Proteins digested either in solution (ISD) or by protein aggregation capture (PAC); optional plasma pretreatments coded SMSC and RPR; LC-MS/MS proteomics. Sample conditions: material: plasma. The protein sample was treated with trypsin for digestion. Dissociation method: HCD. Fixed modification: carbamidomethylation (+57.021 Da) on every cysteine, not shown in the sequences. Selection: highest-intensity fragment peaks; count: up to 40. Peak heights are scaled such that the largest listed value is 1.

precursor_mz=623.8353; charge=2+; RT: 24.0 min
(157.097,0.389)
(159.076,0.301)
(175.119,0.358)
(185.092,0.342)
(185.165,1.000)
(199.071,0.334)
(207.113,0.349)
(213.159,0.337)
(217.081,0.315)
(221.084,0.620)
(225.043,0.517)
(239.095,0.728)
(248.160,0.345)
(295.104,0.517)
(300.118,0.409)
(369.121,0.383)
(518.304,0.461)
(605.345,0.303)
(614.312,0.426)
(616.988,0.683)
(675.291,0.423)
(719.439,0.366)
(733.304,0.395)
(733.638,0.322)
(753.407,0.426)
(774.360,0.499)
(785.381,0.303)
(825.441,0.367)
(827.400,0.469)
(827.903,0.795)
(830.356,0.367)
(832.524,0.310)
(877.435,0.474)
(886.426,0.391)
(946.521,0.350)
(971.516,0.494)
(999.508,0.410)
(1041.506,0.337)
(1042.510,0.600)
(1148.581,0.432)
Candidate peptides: {"(pyro)-QSSEITRTITK": "90%"}
Chemical formula: C52H91N15O20
Calculated mass: 1245.6565 Da
Precursor mass error: -0.3 ppm
Neutral mass: 1245.656 Da
Order not fixed by the main ion series: Q1-S2, S3-E4, T6-R7, T10-K11
Peaks accounted for: 199.071: b2, 248.160: y2, 719.439: y6, 785.381: b7, 832.524: y7, 886.426: b8, 971.516: a9, 999.508: b9